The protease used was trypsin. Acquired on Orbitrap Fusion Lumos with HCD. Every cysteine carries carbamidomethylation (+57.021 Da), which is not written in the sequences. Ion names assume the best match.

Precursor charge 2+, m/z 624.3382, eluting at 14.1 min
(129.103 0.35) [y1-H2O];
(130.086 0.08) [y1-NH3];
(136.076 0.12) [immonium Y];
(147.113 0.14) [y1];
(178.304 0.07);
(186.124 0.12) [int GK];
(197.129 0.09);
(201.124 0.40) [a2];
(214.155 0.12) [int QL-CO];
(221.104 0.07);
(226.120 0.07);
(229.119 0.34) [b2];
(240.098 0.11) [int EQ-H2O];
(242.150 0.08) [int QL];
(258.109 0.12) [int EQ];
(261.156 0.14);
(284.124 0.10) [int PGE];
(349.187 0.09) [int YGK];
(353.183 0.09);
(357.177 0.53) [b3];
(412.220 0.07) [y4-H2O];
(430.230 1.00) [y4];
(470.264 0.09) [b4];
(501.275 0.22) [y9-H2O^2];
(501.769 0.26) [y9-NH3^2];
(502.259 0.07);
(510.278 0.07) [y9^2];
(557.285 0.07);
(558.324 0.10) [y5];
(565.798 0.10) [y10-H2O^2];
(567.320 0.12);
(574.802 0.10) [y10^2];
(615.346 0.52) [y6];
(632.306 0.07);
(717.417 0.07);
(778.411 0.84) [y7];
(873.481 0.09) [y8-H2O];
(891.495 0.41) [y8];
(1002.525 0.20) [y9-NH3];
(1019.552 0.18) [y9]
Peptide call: VEQLYGKPGEK
Reliability: secure
Modifications: none
Theoretical neutral mass: 1246.6558 Da
Error: +4.9 ppm
Bond coverage: 8 of 10
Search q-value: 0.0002
Precursor neutral mass: 1246.662 Da